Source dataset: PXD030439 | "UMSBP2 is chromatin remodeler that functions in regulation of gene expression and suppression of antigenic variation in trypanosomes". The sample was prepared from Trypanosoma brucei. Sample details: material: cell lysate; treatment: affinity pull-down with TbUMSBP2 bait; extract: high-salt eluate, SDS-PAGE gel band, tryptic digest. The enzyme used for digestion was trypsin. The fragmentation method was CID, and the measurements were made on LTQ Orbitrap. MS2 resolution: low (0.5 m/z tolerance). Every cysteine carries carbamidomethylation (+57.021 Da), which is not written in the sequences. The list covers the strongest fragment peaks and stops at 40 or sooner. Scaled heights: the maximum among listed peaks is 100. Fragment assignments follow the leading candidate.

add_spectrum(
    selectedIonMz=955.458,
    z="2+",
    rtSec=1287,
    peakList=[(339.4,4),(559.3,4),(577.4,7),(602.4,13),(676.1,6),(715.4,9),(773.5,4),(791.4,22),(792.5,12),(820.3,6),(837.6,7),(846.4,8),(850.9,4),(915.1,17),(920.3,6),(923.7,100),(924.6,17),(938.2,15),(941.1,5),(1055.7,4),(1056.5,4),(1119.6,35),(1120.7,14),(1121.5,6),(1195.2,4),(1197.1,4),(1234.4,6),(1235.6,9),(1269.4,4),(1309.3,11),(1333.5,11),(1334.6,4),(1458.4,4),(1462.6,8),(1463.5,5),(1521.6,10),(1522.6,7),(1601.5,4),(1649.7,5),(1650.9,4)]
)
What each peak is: 1119.6: y9+; 791.4: b7+; 1120.7: y9+ iso1; 602.4: y5+; 792.5: b7+ iso1; 1333.5: y11+; 1521.6: b13+; 715.4: y6+; 1462.6: y12+; 846.4: y14++; 1522.6: b13+ iso1; 577.4: b5+; 676.1: b6+; 920.3: b8+; 1234.4: y10+; 1463.5: y12+ iso1; 1649.7: b14+; 1195.2: b10+; 773.5: b7-H2O+; 1334.6: y11+ iso1; 559.3: b5-H2O+
Peptide call: MSTKEVDEQM(ox)LNVQNK
Conf.: confident
Calculated monoisotopic mass: 1908.8921 Da
Backbone bonds with an ion: 10 of 15
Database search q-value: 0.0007
Source protein: Tubulin beta chain (TB927.1.2330, Q4GYY6)
Protein's organism: Trypanosoma brucei
Neutral mass: 1908.901 Da
Residues the ladder does not order: M1-S2, T3-K4, Q9-M10, N12-V13, N15-K16